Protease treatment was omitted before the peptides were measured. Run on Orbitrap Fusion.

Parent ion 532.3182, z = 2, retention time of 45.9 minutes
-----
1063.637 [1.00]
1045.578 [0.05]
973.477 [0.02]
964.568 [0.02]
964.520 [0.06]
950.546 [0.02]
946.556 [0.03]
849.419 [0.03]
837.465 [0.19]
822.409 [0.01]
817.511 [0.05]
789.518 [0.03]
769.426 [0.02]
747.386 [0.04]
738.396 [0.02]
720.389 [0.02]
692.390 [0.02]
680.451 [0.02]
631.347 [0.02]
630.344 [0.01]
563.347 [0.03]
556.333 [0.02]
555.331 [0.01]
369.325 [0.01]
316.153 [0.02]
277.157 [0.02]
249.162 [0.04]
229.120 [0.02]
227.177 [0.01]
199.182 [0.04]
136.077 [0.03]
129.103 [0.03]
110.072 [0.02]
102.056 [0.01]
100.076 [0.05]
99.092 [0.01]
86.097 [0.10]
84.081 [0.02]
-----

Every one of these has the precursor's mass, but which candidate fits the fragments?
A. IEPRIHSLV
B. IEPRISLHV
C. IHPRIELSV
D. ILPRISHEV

Final answer: D, ILPRISHEV. A count of matched b and y ions gives 2 for A, 2 for B, 2 for C and 6 for D.

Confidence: 99%
Explained peaks: imm. L/I at 86.097, y1-18 at 100.076, imm. E at 102.056, imm. H at 110.072, a2 at 199.182, b2 at 227.177, y2-18 at 229.120, b6 at 680.451, int PRISHE at 720.389, a7 at 789.518, b7 at 817.511, y7 at 837.465, b8 at 946.556, y8 at 950.546, parent at 1063.637